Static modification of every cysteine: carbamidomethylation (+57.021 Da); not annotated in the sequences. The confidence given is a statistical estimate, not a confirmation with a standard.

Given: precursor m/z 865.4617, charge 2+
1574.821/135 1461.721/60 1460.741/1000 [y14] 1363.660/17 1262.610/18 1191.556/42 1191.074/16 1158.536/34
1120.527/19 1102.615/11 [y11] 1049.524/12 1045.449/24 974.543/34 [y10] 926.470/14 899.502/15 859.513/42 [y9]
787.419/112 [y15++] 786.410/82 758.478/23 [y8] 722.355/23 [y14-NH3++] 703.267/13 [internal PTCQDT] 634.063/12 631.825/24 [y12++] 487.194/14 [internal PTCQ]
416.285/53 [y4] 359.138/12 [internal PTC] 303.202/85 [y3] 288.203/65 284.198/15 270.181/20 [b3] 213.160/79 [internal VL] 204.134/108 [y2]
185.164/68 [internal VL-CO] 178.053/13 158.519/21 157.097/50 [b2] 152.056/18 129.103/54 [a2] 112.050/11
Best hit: GVLPTCQDTGTAIIVGK
Match confidence: 99%
Calculated monoisotopic mass: 1728.9080 Da
Matched intensity: 74%
Bonds covered: 10 of 16
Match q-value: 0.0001
Precursor neutral mass: 1728.909 Da
Order not fixed by the main ion series: G1-V2, P4-T5, G10-I13, G16-K17

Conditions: Derived from Escherichia coli. Sample conditions: strain: chi1488 (minicell-producing); material: minicells (cell poles); extract: anti-GFP pull-down of MS2-GFP-bound RNA, on-bead tryptic digest. Enzyme used for proteolysis: trypsin. Instrument used: Q Exactive Plus. The peak lists were processed by MaxQuant, which moves fragments of known charge to their 1+ m/z.